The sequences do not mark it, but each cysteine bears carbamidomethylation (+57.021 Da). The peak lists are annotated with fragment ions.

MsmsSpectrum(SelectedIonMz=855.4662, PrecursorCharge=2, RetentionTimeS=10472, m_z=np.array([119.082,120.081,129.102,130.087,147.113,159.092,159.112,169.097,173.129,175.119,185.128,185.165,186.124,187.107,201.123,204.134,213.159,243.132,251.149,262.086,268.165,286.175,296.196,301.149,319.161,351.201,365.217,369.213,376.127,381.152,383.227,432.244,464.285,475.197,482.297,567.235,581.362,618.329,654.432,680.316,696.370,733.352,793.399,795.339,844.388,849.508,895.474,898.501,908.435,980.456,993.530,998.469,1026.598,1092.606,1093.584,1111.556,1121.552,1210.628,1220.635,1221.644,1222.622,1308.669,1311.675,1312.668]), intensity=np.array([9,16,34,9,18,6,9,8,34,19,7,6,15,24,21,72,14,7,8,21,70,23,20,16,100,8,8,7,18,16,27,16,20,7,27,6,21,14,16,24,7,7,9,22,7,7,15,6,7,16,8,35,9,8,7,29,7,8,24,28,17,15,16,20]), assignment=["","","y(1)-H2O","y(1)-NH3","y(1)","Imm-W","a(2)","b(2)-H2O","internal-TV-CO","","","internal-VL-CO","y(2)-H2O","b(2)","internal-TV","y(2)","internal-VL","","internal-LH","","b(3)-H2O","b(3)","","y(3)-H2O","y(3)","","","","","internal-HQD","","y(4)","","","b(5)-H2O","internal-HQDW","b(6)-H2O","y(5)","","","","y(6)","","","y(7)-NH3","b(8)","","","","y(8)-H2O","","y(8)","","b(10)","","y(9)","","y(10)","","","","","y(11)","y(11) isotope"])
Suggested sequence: VSVLTVLHQDWLN[Deamidated]GK (99%)
PTMs: deamidation on N13 | Elemental formula: C78H124N20O23 | Calculated monoisotopic mass: 1708.9148 Da | Explained intensity: 64% | Bond coverage: 13 of 14 | Order not shown by the fragments: V1-S2

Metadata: Taxonomy: Homo sapiens. The method of fragmentation was HCD.